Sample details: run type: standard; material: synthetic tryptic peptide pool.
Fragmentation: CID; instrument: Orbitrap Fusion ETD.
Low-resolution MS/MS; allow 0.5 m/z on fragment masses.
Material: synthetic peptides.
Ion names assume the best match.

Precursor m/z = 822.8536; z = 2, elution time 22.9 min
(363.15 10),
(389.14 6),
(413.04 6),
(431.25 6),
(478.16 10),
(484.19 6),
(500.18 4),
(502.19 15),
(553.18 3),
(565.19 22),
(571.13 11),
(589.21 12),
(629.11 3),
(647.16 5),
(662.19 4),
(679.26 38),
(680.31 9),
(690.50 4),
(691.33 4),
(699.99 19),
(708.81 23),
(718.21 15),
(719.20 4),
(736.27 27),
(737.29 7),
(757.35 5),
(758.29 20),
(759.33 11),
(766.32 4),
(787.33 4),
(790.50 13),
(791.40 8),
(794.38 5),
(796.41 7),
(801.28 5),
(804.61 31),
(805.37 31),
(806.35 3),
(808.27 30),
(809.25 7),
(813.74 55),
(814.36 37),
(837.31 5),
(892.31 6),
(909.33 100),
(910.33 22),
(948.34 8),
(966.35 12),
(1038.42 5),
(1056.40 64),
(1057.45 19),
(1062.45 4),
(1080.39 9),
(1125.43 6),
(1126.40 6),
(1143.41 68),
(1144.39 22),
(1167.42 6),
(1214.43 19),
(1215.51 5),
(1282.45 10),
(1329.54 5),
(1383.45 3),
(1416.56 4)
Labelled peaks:
y8: 909.33
y10: 1143.41
y9: 1056.40
precursor-18^2+: 813.74
y6: 679.26
y7: 808.27
b7: 736.27
y13^2+: 708.81
y10 isotope: 1144.39
y5: 565.19
y8 isotope: 910.33
y11: 1214.43
y9 isotope: 1057.45
b7-18: 718.21
b5: 502.19
b9: 966.35
b6: 589.21
b6-18: 571.13
y3: 363.15
y4: 478.16
b12: 1282.45
y6 isotope: 680.31
b10: 1080.39
b9-18: 948.34
y7 isotope: 809.25
b7 isotope: 737.29
y10-18: 1125.43
b4: 431.25
b5-18: 484.19
b4-18: 413.04
y8-17: 892.31
b11: 1167.42
y9-18: 1038.42
b8: 837.31
y11 isotope: 1215.51
y12: 1329.54
y14^2+: 766.32
b10-18: 1062.45
y6-17: 662.19
b7-18 isotope: 719.20
y13: 1416.56
b13: 1383.45
Candidate peptides: {"LDSDASFTENSDTSR": "99%"}
Mods: none; Explained intensity: 76%; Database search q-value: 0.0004; Neutral mass: 1643.693 Da